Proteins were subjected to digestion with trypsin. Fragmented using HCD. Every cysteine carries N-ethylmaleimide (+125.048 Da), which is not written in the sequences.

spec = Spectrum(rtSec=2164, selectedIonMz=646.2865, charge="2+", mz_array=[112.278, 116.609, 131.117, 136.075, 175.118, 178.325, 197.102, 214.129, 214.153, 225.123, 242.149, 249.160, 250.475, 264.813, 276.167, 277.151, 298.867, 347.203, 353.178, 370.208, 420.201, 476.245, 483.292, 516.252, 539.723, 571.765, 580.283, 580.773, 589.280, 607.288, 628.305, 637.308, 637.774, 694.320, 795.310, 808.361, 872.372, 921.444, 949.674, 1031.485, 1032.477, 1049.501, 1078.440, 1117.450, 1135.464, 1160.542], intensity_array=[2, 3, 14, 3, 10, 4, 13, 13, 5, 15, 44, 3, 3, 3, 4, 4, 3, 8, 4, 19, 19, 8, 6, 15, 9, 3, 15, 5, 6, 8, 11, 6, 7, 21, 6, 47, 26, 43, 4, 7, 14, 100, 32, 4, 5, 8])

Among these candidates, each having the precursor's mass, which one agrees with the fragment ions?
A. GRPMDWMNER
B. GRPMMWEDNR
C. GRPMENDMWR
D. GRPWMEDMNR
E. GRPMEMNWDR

GRPWMEDMNR, candidate D. Matched b and y fragment ions: 5 for A, 5 for B, 5 for C, 9 for D and 5 for E.

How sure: confident, 98%
Fragment assignments: 175.118 y1, 197.102 b2-NH3, 214.129 b2, 420.201 y3, 539.723 y8++, 628.305 b5, 637.774 p-NH3++, 795.310 y6, 872.372 b7, 1078.440 y8, 1117.450 b9